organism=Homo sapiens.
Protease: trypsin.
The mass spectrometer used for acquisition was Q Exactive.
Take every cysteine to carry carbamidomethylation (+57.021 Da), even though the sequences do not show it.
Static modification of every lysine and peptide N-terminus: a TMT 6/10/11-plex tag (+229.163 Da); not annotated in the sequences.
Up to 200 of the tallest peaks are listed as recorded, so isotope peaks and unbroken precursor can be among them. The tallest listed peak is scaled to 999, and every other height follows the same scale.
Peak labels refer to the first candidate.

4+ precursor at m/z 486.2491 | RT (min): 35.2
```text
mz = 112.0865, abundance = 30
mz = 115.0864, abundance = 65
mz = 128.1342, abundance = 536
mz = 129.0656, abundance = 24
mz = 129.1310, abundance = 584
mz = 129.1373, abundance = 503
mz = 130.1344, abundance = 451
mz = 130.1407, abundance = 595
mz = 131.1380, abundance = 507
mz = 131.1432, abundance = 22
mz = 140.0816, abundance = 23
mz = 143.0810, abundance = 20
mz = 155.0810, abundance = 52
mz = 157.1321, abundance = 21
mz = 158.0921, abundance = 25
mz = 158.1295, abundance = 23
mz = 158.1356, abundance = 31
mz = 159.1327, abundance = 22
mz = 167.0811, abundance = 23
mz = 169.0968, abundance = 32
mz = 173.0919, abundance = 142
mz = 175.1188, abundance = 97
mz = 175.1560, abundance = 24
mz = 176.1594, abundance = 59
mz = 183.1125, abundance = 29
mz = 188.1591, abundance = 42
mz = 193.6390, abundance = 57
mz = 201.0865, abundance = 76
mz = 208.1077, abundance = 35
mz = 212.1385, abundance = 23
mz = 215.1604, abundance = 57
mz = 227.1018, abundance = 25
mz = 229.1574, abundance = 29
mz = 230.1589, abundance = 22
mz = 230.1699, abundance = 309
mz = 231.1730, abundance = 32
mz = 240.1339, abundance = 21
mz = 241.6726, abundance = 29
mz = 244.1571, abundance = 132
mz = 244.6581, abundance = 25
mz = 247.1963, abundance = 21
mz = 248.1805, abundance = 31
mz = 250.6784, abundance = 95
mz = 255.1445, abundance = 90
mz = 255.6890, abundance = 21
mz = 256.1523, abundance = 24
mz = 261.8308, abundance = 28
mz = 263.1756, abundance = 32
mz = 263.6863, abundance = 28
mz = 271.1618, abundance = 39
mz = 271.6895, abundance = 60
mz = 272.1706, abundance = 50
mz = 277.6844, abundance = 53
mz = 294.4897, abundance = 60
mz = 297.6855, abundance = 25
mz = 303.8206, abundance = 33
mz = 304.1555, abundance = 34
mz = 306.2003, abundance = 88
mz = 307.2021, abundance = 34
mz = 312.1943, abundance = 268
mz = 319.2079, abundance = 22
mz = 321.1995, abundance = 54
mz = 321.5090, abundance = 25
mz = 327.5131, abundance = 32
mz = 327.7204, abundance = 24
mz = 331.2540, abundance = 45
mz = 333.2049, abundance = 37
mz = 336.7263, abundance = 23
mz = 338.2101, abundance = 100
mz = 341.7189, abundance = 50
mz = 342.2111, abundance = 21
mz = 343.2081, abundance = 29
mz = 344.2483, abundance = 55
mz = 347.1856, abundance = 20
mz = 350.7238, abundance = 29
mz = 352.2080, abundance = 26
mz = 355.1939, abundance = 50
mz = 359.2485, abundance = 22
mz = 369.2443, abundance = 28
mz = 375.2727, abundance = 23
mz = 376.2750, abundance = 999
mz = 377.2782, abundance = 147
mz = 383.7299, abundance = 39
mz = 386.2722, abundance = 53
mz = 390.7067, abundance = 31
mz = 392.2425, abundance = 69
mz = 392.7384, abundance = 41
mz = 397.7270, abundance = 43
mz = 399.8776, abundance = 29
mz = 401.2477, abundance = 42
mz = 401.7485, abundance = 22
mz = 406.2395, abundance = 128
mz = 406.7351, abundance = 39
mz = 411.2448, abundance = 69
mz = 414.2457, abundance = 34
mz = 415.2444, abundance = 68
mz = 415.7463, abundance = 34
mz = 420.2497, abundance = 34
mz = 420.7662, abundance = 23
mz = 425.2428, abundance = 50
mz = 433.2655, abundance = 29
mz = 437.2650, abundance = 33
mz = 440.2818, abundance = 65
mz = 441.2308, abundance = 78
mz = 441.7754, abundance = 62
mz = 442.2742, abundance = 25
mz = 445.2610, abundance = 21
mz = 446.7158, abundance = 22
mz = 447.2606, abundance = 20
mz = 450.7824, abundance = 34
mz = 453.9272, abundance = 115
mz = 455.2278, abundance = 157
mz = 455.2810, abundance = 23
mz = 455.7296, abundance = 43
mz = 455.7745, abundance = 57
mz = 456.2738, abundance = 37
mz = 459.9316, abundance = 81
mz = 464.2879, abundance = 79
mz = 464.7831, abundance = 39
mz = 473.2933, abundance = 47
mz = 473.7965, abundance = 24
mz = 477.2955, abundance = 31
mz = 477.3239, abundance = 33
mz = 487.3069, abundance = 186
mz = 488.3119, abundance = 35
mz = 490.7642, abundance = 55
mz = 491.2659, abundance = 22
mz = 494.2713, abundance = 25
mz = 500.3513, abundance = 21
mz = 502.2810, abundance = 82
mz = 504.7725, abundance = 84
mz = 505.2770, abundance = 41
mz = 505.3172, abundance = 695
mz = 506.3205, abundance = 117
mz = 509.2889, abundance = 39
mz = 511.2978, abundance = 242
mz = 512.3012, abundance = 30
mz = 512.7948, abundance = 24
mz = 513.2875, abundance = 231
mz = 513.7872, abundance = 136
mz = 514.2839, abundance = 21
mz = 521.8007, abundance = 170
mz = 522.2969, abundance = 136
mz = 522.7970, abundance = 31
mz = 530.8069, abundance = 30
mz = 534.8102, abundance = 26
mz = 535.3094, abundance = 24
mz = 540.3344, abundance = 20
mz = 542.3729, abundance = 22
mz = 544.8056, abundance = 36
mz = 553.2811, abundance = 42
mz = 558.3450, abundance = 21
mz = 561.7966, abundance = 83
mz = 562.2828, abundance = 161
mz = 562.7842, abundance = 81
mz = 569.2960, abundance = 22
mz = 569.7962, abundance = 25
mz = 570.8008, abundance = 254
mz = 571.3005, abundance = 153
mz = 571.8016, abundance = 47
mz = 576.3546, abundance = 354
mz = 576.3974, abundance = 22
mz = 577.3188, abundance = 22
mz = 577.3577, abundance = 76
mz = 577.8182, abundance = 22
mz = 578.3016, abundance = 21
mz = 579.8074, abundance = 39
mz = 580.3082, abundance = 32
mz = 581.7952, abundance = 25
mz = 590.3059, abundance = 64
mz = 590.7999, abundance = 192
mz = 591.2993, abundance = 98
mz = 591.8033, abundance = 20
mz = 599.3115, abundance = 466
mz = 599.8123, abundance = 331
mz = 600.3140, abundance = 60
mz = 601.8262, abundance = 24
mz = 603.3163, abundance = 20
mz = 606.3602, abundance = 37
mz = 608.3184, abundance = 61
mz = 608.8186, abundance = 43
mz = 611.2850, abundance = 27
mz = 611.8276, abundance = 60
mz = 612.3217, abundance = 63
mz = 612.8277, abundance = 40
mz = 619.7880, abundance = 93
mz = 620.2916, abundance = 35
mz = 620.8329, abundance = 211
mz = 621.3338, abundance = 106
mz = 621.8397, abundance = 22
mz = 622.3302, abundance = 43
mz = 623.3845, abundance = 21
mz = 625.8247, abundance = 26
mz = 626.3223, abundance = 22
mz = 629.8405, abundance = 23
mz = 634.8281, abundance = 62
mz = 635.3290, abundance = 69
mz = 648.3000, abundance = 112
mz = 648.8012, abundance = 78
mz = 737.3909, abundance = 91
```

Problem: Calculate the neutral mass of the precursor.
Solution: 1940.967 Da, obtained as 4 × (m/z − 1.00728).

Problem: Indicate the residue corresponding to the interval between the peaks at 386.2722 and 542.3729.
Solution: Peak-to-peak difference 156.1007; matches arginine (R), residue mass 156.1011.

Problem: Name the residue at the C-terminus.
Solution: Lysine, symbol K.

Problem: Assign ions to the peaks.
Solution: immonium R-NH3 = 112.0865, internal-AA-CO = 115.0864, reporter = 128.1342, internal-GA = 129.0656, reporter = 129.1310, reporter = 129.1373, reporter = 130.1344, reporter = 130.1407, reporter = 131.1380, reporter = 131.1432, internal-AA = 143.0810, internal-AE-CO = 173.0919, b1++ = 193.6390, internal-AE = 201.0865, whole tag = 230.1699, whole tag isotope = 231.1730, y2-H2O++ = 244.1571, y2-H2O++ isotope = 244.6581, b2-NH3++ = 263.1756, b2++ = 271.6895, b5+++ = 303.8206, b5+++ isotope = 304.1555, b3-H3PO4++ = 306.2003, b4-H3PO4++ = 341.7189, y1-NH3 = 359.2485, y1 = 376.2750, y1 isotope = 377.2782, b1 = 386.2722, b4++ = 390.7067, b5-H3PO4++ = 406.2395, b5-NH3++ = 446.7158, b5++ = 455.2278, b5++ isotope = 455.7296, b6-H3PO4++ = 455.7745, b6-H3PO4++ isotope = 456.2738, y2-H2O = 487.3069, y2-H2O isotope = 488.3119, y2 = 505.3172, y2 isotope = 506.3205, b7-H3PO4++ = 513.2875, b7-H3PO4++ isotope = 513.7872, b7-H3PO4++ 2nd isotope = 514.2839, b2 = 542.3729, y3-H2O = 558.3450, b8-H3PO4++ = 570.8008, b8-H3PO4++ isotope = 571.3005, b8-H3PO4++ 2nd isotope = 571.8016, y3 = 576.3546, y3 isotope = 577.3577, y9++ = 581.7952, b9-H3PO4++ = 599.3115, b9-H3PO4++ isotope = 599.8123, b9-H3PO4++ 2nd isotope = 600.3140, b8++ = 619.7880, b8++ isotope = 620.2916, b10-H3PO4++ = 634.8281, b10-H3PO4++ isotope = 635.3290, b9++ = 648.3000, b9++ isotope = 648.8012

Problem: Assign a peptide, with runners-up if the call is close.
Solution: RRS[Phospho]AEVDDGAAEK
ID confidence: 0.99

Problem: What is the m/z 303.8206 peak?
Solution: m/z: 303.8206 | Ion: b5+++ | Description: the first 5 residues (RRSAE), charge 3+

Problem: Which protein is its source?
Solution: HEAT repeat-containing protein 5A (HEATR5A, Q86XA9), residues 1645 to 1657.

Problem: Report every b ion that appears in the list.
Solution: b1, b2, b4, b5, b8 and b9.